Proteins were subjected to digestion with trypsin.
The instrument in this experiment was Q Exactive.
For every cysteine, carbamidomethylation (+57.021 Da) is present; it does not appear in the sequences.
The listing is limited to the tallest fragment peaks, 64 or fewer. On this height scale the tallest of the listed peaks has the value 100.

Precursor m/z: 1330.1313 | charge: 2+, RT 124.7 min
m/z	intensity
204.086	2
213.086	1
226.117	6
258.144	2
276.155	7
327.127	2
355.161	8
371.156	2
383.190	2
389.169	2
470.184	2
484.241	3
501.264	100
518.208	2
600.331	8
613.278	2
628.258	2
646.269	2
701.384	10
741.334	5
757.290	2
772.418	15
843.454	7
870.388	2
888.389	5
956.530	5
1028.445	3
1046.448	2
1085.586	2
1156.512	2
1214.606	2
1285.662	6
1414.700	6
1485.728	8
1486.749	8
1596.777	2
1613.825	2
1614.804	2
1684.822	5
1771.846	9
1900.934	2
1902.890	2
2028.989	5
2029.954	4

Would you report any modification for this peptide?
No.

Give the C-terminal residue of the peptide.
K = lysine.

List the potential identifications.
IGTETEGAESAQAEAEELAATVPQEK
Confidence: 0.99
Other possibilities: none close

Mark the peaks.
* 501.264 = y4+
* 772.418 = y7+
* 701.384 = y6+
* 1771.846 = y17+
* 1485.728 = y14+
* 600.331 = y5+
* 355.161 = internal-PQE
* 843.454 = y8+
* 276.155 = y2+
* 1285.662 = y12+
* 226.117 = internal-PQ
* 1414.700 = y13+
* 1684.822 = y16+
* 741.334 = b8-H2O+
* 2028.989 = y20+
* 956.530 = y9+
* 888.389 = b9+
* 1028.445 = b11-H2O+
* 484.241 = b5-H2O+
* 1613.825 = y15+
* 1085.586 = y10+
* 1596.777 = y15-NH3+
* 383.190 = b4-H2O+
* 613.278 = b6-H2O+
* 1900.934 = y18+
* 1214.606 = y11+
* 1046.448 = b11+
* 1156.512 = b12-H2O+
* 870.388 = b9-H2O+
* 258.144 = y2-H2O+

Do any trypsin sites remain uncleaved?
Missed sites: 0.

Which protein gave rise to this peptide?
Amphiphysin (AMPH, F7GZS4, Macaca mulatta), residues 512 to 537; the same sequence is also encoded elsewhere (other genes: 1).